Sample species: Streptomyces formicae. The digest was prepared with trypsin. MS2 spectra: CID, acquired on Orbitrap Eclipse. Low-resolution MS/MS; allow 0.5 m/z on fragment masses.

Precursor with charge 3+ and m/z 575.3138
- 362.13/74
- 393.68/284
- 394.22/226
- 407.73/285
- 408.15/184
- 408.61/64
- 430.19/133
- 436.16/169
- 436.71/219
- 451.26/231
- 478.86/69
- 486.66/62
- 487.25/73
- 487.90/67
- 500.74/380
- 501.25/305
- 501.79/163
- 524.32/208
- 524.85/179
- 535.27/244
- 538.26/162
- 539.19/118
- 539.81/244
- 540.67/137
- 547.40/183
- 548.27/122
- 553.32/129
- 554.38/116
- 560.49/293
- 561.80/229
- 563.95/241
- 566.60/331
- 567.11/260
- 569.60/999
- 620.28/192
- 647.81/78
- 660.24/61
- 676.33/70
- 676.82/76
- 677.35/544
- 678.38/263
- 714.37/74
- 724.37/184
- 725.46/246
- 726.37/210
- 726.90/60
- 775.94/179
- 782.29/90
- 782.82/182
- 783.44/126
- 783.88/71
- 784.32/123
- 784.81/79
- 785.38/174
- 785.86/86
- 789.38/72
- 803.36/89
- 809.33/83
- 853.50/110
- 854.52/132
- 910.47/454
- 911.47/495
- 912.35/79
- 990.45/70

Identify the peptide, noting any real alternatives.
(+304.21)-LMAGHGEFFGVVR
Assignment confidence: 99%

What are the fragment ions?
m/z 430.19: y4
m/z 724.37: y6
m/z 853.50: y7
m/z 910.47: y8
m/z 524.32: y9++
m/z 620.28: b3
m/z 677.35: b4
m/z 407.73: b5++
m/z 500.74: b7++
m/z 647.81: b9++
m/z 676.33: b10++
m/z 569.60: parent-H2O+++
m/z 678.38: b4 isotope

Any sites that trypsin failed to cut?
None were missed.

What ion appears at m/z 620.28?
The identity of the m/z 620.28 peak is b3: the first 3 residues (LMA), charge 1+.

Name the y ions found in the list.
y4, y6, y7, y8 and y9.

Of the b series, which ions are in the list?
b3, b4, b5, b7, b9 and b10.